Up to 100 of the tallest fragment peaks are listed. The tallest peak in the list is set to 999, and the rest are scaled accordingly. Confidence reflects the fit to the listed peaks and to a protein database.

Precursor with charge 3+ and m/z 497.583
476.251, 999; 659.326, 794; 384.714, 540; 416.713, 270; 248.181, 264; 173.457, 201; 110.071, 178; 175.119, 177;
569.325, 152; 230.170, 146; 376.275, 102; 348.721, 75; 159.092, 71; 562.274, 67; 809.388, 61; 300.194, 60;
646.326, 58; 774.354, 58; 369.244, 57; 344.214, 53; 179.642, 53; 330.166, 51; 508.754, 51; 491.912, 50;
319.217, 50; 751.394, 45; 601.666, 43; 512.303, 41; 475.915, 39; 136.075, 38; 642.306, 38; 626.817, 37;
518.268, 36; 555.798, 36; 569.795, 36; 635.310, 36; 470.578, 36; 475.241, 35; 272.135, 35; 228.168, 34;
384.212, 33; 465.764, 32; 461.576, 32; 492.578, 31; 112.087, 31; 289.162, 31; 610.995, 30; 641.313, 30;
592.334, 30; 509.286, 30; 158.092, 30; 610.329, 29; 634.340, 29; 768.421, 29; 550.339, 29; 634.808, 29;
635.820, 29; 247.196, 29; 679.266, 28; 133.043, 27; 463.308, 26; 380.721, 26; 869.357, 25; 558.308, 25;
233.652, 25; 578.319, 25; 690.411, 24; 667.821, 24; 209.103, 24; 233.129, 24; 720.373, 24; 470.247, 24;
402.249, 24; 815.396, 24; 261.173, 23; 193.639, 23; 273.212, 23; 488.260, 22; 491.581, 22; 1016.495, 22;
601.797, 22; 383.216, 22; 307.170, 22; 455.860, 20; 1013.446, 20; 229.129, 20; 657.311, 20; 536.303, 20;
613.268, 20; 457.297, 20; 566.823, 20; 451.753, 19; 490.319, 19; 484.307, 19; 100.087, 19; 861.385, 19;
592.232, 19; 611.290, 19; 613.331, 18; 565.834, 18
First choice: [+229.1629]-RPM[+15.9949]SDPSWNR
Conf.: high, 99%
Next best: -
Molecular formula: C60[13C]4H100N19[15N]O19S
Share of listed intensity explained: 47%
Backbone bonds with an ion: 8 of 9
From protein: GTPase-activating protein and VPS9 domain-containing protein 1 (GAPVD1, Q14C86)
Observed mass: 1489.727 Da
Residues whose order the peaks leave open: P2-M3
Explained peaks: 476.251 [precursor-CH4SO^3], 659.326 [y5], 416.713 [b5^2], 175.119 [y1], 230.170 [tag ion], 159.092 [imm. W], 562.274 [y4], 774.354 [y6], 330.166 [y5^2], 508.754 [b7^2], 491.912 [precursor-NH3^3], 475.241 [y3], 272.135 [y2-NH3], 112.087 [imm. R-NH3], 289.162 [y2], 641.313 [y5-H2O], 158.092 [y1-NH3], 768.421 [b5-CH4SO], 233.652 [b2-NH3^2], 815.396 [b5-NH3], 193.639 [b1^2], 491.581 [precursor-H2O^3], 1016.495 [b7], 601.797 [b8^2], 307.170 [b3-NH3^2], 861.385 [y7], 613.331 [b3-NH3]

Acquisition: Sample source (organism): Homo sapiens. Cleaved with trypsin. Instrument and fragmentation method: Orbitrap Fusion, HCD.